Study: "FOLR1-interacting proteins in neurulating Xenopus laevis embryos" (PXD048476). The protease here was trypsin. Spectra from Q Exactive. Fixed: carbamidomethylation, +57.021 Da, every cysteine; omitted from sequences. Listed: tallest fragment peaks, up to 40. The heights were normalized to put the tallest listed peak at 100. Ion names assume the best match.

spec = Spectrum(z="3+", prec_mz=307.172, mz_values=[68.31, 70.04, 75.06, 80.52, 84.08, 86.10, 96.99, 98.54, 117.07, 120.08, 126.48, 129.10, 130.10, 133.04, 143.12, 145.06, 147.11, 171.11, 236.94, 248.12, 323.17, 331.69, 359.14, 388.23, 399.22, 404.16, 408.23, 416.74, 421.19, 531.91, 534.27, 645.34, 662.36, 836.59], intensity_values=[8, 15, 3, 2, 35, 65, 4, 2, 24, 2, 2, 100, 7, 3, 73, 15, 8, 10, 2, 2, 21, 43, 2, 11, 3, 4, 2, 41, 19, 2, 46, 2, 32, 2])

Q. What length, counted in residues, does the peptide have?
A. 8 residues in total.

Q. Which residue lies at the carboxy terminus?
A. K = lysine.

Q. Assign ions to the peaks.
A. 147.11 [y1+] | 421.19 [y3+] | 534.27 [y4+] | 662.36 [y5+] | 331.69 [y5++] | 388.23 [y6++] | 416.74 [y7++] | 145.06 [b2+] | 129.10 [y1-H2O+] | 404.16 [y3-NH3+] | 645.34 [y5-NH3+] | 323.17 [y5-NH3++] | 408.23 [y7-NH3++] | 117.07 [a2+] | 143.12 [int GI-CO] | 171.11 [int GI] | 84.08 [Imm-K-NH3] | 86.10 [Imm-L/I] | 133.04 [Imm-C(cam)]

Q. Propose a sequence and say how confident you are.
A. SGIKLNCK 99%